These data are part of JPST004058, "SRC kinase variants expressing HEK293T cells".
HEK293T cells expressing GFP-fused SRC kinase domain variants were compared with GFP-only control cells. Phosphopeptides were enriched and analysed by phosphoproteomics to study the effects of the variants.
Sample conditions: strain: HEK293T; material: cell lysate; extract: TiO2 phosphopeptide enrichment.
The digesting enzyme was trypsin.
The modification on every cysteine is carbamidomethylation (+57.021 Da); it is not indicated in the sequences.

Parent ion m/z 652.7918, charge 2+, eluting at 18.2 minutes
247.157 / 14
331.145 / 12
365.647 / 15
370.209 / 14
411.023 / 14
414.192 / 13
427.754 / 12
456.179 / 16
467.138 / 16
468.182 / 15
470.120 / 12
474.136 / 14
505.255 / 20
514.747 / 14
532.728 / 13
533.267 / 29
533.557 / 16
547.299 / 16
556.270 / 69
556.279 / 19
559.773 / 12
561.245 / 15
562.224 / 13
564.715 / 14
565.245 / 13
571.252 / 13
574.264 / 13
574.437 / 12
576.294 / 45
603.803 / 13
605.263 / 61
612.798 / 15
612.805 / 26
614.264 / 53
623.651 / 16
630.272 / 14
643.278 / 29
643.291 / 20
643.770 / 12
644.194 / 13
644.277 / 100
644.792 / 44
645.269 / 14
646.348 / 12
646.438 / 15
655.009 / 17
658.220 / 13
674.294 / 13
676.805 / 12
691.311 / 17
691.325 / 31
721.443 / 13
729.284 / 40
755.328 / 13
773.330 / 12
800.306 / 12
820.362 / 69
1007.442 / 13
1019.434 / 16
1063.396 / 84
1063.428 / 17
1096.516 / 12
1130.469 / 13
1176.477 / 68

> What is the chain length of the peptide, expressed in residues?
A total of 10 residues.

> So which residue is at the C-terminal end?
That is arginine (R).

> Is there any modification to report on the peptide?
Yes. Modification entry: phosphorylation on Y3.

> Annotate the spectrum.
- y(4), 505.255
- y(5), 576.294
- y(6), 691.325
- y(7), 820.362
- y(8), 1063.396
- y(9), 1176.477
- b(4), 614.264
- b(5), 729.284
- b(9), 1130.469
- y(6)-NH3, 674.294
- b(3)-NH3, 468.182
- b(7)-NH3 2+, 456.179
- precursor-H3PO4 2+, 603.803
- precursor-NH3 2+, 644.277
- int. AQM, 331.145

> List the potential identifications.
KLY[+79.9663]EDAQMAR [firm]